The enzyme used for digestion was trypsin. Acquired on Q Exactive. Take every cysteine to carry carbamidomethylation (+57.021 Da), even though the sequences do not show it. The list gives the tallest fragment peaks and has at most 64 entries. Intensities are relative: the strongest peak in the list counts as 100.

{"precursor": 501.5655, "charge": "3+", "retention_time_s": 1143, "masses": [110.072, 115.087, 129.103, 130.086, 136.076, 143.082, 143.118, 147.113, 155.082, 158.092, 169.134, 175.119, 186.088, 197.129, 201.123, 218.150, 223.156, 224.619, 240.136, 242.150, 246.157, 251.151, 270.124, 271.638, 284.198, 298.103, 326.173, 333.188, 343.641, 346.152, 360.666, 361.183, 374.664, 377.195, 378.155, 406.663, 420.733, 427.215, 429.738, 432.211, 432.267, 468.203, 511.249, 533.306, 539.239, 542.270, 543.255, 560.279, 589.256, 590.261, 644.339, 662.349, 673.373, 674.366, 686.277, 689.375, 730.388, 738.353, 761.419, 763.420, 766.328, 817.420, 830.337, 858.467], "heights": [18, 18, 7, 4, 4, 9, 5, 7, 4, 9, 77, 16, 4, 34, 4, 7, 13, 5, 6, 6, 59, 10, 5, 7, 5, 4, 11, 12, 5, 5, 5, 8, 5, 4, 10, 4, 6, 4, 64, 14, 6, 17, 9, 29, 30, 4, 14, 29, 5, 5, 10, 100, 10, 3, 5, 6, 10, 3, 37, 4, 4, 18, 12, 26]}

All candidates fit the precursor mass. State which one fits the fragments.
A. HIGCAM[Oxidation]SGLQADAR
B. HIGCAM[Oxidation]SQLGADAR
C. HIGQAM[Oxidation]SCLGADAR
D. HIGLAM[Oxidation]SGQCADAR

The answer is A, HIGCAM[Oxidation]SGLQADAR. Match counts for b and y ions: 14 for A, 11 for B, 4 for C and 4 for D.

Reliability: 99%
Interpreted peaks: y2 246.157 | b5 539.239 | y5 560.279 | imm. H 110.072 | y8 817.420 | b4 468.203 | y1 175.119 | y5-NH3 543.255 | a2 223.156 | b8 830.337 | y6 673.373 | b7-H2O^2+ 378.155 | b2 251.151 | y7 730.388 | y1-NH3 158.092 | a5 511.249 | y3 361.183 | y5-H2O^2+ 271.638 | b6 686.277 | b6^2+ 343.641 | y11-H2O^2+ 589.256 | b5^2+ 270.124 | b8-H2O^2+ 406.663 | b8-CH4SO 766.328 | y5-H2O 542.270